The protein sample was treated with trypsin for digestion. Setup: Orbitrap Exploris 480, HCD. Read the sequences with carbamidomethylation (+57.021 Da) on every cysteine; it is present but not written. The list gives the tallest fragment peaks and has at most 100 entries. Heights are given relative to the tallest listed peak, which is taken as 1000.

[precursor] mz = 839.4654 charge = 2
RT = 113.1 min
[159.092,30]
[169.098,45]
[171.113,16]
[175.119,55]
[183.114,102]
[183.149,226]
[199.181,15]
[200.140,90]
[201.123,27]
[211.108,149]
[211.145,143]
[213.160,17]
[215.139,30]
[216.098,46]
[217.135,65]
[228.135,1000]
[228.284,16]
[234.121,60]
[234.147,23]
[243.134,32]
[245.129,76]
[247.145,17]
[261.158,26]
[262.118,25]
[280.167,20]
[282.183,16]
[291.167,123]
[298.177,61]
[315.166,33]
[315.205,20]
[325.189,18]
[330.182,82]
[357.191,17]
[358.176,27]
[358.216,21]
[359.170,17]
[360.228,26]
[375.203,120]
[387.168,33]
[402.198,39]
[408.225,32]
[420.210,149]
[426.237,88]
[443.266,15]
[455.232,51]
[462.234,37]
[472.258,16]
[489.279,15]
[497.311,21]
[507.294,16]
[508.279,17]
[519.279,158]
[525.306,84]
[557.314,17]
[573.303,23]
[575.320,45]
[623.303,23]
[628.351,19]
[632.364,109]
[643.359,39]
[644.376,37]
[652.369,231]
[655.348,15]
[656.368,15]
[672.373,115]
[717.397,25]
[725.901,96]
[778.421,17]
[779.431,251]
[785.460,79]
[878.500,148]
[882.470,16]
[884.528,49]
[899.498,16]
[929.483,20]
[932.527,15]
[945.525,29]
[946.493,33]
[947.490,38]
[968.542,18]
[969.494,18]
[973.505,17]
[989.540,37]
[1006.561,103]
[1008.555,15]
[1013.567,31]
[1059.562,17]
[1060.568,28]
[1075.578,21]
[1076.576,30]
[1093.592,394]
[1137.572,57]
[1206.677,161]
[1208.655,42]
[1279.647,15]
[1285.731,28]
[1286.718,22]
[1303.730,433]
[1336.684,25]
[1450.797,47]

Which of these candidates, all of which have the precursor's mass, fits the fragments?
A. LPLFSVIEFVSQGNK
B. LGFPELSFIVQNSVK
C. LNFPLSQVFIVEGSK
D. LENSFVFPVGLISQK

C. Ion matches (b and y): 2 for A, 2 for B, 19 for C and 1 for D.

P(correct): 99%
Peaks accounted for: b2 (228.135) | y12 (1303.730) | y10 (1093.592) | y7 (779.431) | y12++ (652.369) | int(PL-CO) (183.149) | y11 (1206.677) | y5 (519.279) | b2-NH3 (211.108) | y4 (420.210) | y8 (878.500) | int(PL) (211.145) | y3 (291.167) | b3 (375.203) | b6 (672.373) | y6 (632.364) | y9 (1006.561) | int(LS-H2O) (183.114) | y13++ (725.901) | a2 (200.140) | int(PLSQ) (426.237) | int(PLSQV) (525.306) | int(FP) (245.129) | int(FP-CO) (217.135) | int(PLS) (298.177) | b4-NH3 (455.232) | y13 (1450.797) | int(SQ) (216.098) | y12-H2O++ (643.359) | y4-H2O (402.198) | y9-NH3 (989.540) | int(SQVF) (462.234) | a6 (644.376) | int(SQV) (315.166) | b3-NH3 (358.176) | int(LS) (201.123) | int(FI) (261.158) | int(VFI) (360.228) | int(NF) (262.118) | y2 (234.147) | y10-H2O (1075.578) | int(FPL) (358.216) | int(PLS-H2O) (280.167) | int(NFP) (359.170) | b3-H2O (357.191) | int(VF) (247.145) | int(IV) (213.160) | b8-NH3 (882.470) | b4 (472.258) | b8 (899.498) | b6-NH3 (655.348)